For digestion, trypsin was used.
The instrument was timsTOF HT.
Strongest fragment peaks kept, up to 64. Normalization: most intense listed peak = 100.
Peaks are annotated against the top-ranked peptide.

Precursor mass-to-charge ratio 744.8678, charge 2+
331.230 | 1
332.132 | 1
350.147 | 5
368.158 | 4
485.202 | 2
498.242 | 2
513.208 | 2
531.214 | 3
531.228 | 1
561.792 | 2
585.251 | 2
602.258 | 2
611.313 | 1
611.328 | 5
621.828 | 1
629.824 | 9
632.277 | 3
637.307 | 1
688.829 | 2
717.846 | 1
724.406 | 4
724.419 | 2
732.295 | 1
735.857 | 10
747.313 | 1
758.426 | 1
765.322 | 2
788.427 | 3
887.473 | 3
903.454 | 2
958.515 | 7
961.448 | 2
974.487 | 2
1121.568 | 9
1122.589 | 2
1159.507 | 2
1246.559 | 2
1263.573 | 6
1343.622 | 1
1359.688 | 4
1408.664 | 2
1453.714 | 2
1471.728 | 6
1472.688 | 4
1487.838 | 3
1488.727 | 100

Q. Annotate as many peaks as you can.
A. 498.242 y4, 611.328 y5 +L, 724.406 y6 +I, 887.473 y7 +Y, 958.515 y8 +A, 1121.568 y9 +Y, 629.824 y10 2+ +H, 1359.688 y11 +T, 368.158 b3 +ETH, 531.214 b4 +Y, 602.258 b5 +A, 765.322 b6 +Y, 350.147 b3-H2O, 513.208 b4-H2O, 747.313 b6-H2O, 735.857 parent-H2O 2+, 1488.727 parent

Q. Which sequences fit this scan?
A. ETHYAYILHGER (high)

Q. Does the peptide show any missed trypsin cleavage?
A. Missed cleavages: none.